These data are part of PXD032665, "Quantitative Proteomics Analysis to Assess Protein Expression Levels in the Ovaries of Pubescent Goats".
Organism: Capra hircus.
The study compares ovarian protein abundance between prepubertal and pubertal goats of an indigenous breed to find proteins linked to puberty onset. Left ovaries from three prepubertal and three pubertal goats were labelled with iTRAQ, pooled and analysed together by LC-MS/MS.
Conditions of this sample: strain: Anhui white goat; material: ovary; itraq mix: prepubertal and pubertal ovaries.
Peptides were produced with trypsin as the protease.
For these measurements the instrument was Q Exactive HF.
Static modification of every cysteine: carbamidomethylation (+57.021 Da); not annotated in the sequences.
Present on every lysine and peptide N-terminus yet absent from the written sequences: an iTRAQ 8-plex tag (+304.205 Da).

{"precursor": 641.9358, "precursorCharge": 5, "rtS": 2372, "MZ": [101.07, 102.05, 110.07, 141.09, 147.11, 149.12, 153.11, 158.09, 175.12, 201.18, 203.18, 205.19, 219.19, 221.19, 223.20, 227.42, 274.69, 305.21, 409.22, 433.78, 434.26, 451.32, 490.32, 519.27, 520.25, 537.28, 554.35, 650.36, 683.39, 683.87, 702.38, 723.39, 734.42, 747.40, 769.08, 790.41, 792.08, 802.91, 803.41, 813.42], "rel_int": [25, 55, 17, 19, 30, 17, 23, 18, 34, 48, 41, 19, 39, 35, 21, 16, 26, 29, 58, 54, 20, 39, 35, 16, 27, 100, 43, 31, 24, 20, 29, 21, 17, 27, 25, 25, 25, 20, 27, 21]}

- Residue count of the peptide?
  21 residues.

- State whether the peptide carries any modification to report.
  Yes, the peptide carries oxidation on M7.

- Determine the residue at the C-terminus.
  R, that is, arginine.

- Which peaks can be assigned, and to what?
  101.07 [immonium Q]; 102.05 [immonium E]; 158.09 [y1-NH3]; 175.12 [y1]; 409.22 [y3]; 433.78 [b2²⁺]; 434.26 [b1]; 490.32 [b3²⁺]; 519.27 [y4-H2O]; 520.25 [y4-NH3]; 537.28 [y4]; 554.35 [b4²⁺]; 650.36 [y5]; 683.39 [b6²⁺]; 723.39 [b12³⁺]

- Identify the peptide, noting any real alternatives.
  EKLQEEM[+15.9949]LQREEAESTLQSFR
Confidence: 99%

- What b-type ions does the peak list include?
  b1, b2, b3, b4, b6 and b12.

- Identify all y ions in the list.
  y1, y3, y4 and y5.

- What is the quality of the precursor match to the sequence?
  Expected m/z 641.9382; deviation -3.7 ppm.